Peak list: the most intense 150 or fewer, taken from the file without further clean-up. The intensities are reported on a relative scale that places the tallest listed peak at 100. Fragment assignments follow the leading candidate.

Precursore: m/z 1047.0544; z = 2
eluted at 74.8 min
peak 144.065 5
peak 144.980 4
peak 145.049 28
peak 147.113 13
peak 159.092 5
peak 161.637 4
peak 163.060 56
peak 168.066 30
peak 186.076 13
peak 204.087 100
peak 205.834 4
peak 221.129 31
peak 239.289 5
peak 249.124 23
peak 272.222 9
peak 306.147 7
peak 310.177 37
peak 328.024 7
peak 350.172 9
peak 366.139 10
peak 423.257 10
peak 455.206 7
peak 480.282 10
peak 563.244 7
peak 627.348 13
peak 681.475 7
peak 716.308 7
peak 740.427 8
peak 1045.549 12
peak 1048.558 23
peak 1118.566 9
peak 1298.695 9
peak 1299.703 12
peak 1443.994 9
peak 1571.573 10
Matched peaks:
y2: 310.18
a2: 221.13
b2: 249.12
y5: 627.35
y1: 147.11
y11 iso1: 1299.70
y4: 480.28
y3: 423.26
b3: 350.17
y11: 1298.70
y6: 740.43
int. FTG: 306.15
Proposed sequence: TFTGFLQHLGHNLFGLYK
Probability: 99%
Chemical formula: C101H145N25O24
Theoretical neutral mass: 2092.0894 Da
Mass error: +2.3 ppm
Explained intensity: 33%
Bond coverage: 9 of 17
Measured neutral mass: 2092.094 Da
Order not fixed by the main ion series: T1-F2, G4-Q7, H8-N12

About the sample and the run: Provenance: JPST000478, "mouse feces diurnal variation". Sample from Mus musculus. Fecal metaproteome; shotgun LC-MS/MS on a Q Exactive. Sample conditions: material: feces. The protease here was trypsin. Instrument for these spectra: Q Exactive.